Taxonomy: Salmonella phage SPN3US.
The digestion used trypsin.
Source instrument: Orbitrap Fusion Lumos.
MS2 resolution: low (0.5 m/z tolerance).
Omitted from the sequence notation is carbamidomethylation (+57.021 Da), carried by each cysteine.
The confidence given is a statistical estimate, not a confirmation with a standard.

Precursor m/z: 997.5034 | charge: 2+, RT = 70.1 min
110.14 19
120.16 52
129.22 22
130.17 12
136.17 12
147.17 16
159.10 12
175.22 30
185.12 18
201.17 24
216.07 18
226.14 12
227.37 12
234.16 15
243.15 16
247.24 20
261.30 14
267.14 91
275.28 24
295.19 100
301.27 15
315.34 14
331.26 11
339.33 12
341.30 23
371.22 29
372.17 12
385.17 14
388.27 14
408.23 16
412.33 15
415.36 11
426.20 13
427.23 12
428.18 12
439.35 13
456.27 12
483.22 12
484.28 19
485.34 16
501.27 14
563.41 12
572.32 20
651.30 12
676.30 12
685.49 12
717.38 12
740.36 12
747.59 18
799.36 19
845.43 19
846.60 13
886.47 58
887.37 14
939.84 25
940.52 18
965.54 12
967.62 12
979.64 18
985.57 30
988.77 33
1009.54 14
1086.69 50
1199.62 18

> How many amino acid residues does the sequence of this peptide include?
18 residues in total.

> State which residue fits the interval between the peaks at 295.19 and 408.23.
The residue mass of leucine or isoleucine (L/I) is 113.08, which matches the gap of 113.04.

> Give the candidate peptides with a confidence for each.
FFLSGNELTVSNLSNHSK
ID confidence: confident, 99%
Alternative assignments: none

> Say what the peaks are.
295.19 b2, 267.14 a2, 886.47 y8, 1086.69 y10, 988.77 prec-18^2, 985.57 y9, 371.22 y3, 129.22 y1-18, 572.32 y5, 799.36 y7, 110.14 imm. H, 1199.62 y11, 408.23 b3, 147.17 y1, 234.16 y2, 1009.54 b9, 887.37 y8 isotope, 685.49 y6

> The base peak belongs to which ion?
mz=295.19; ion=b2; description=the first 2 residues (FF), charge 1+

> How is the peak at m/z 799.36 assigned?
Assignment for m/z 799.36: y7, i.e. the last 7 residues (NLSNHSK), charge 1+.

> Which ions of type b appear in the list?
b2, b3 and b9.